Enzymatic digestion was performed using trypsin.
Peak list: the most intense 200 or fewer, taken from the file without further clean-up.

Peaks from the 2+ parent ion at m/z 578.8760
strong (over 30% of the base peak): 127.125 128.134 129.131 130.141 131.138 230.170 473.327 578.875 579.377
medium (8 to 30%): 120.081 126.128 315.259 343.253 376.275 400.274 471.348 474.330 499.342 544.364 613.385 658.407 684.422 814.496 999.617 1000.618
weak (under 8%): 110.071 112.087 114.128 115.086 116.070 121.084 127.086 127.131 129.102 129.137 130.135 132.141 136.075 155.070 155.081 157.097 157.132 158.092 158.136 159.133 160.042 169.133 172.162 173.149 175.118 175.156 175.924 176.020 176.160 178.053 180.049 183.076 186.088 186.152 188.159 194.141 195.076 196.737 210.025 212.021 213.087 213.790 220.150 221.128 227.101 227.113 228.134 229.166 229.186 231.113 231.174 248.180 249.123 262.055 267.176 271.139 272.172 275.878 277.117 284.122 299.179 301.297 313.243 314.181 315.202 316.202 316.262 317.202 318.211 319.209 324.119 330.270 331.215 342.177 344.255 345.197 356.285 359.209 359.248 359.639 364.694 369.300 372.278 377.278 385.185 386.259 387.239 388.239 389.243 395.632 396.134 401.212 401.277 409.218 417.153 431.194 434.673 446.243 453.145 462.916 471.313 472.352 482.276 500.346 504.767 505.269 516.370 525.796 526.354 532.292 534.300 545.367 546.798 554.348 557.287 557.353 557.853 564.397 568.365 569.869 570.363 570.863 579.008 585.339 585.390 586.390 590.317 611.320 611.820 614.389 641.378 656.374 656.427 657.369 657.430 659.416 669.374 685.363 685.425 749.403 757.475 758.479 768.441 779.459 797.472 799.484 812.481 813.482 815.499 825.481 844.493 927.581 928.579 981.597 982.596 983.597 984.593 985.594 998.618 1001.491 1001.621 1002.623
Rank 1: (tmt)-IGVNAPK(tmt)
Conf.: high
PTMs: a TMT 6/10/11-plex tag on the N-terminus and a TMT 6/10/11-plex tag on K7
Chemical formula: C47[13C]8H95N11[15N]2O13
Theoretical neutral mass: 1155.7381 Da
Error: -0.6 ppm
Backbone bonds with an ion: 6 of 6
Fragment matches: 376.275 y1; 473.327 y2; 544.364 y3; 658.407 y4; 757.475 y5; 814.496 y6; 343.253 b1; 400.274 b2; 499.342 b3; 613.385 b4; 684.422 b5; 359.248 y1-NH3; 526.354 y3-H2O; 641.378 y4-NH3; 797.472 y6-NH3; 315.259 a1; 372.278 a2; 471.348 a3; 585.390 a4; 656.427 a5; 569.869 precursor-H2O 2+; 570.363 precursor-NH3 2+; 578.875 precursor 2+; 129.102 GV-CO internal; 157.097 GV internal; 158.092 NA-CO internal; 186.088 NA internal; 271.139 GVN internal; 342.177 GVNA internal; 230.170 whole tag; 126.128 reporter ion; 127.125 reporter ion; 127.131 reporter ion; 128.134 reporter ion; 129.131 reporter ion; 129.137 reporter ion; 130.135 reporter ion; 130.141 reporter ion; 131.138 reporter ion; 132.141 reporter ion isotope; 231.174 whole tag isotope; 316.262 a1 isotope; 344.255 b1 isotope; 377.278 y1 isotope; 401.277 b2 isotope; 472.352 a3 isotope; 474.330 y2 isotope; 500.346 b3 isotope; 545.367 y3 isotope; 570.863 precursor-NH3 2+ isotope; 579.377 precursor 2+ isotope; 586.390 a4 isotope; 614.389 b4 isotope; 657.430 a5 isotope; 659.416 y4 isotope; 685.425 b5 isotope; 758.479 y5 isotope; 815.499 y6 isotope